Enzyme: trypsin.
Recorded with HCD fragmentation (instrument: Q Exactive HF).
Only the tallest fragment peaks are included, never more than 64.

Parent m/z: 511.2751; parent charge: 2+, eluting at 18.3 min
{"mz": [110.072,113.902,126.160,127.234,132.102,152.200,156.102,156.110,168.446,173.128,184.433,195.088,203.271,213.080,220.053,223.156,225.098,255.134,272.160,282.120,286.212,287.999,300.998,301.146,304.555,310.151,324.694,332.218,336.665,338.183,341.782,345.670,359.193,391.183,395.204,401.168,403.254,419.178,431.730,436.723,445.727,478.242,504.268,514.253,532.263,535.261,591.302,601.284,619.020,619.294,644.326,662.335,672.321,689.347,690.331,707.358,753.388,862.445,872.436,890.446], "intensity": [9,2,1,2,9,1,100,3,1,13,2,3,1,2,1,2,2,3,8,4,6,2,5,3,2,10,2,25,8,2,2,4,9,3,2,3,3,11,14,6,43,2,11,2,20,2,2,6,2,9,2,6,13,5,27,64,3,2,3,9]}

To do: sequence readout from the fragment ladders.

The 2+ precursor ion, m/z 511.2751, has neutral mass 1020.536 Da.

y series, reading in from the C-terminus, initial value water plus a proton (19.018):
y1 132.102: +113.084 = L/I
y ion 332.218: +200.116 = a gap that fits L/I + S, or T + V (order open)
y ion 403.254: +71.036 = A
Going from the last y ion to the whole peptide (MH+): 618.29 = an open gap

b series, N-terminal residue first, counted from a proton (1.007):
b2 195.088: +194.081 = a gap that fits G + H (order open)
b3 282.120: +87.032 = S
b4 419.178: +137.058 = H
b5 532.263: +113.085 = L/I
b6 619.294: +87.031 = S
b7 690.331: +71.037 = A
b ion 890.446: +200.115 = a gap that fits L/I + S, or T + V (order open)
From the last b ion to the whole peptide (MH+, less water): 113.09 = L/I

That gives <gap 194.081>SHLSA<gap 200.115>L; these steps do not settle the rest. Leu and Ile weigh the same, so both are written L.

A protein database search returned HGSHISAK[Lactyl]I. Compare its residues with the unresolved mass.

194.081 = HG (calculated 194.080)
200.115 = K[Lactyl] (calculated 200.116)
Total: 1020.535 Da calculated, 1020.536 Da from the precursor.

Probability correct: 90%
Peak annotations:
132.102	y1
332.218	y2
403.254	y3
195.088	b2
282.120	b3
419.178	b4
532.263	b5
619.294	b6
310.151	b6^2
690.331	b7
345.670	b7^2
890.446	b8
445.727	b8^2
401.168	b4-H2O
514.253	b5-H2O
601.284	b6-H2O
301.146	b6-H2O^2
672.321	b7-H2O
336.665	b7-H2O^2
872.436	b8-H2O
436.723	b8-H2O^2
391.183	a4
504.268	a5
591.302	a6
662.335	a7
225.098	int SH
272.160	int AK[Lactyl]
338.183	int SHI
359.193	int SAK[Lactyl]
395.204	int GSHI
110.072	imm H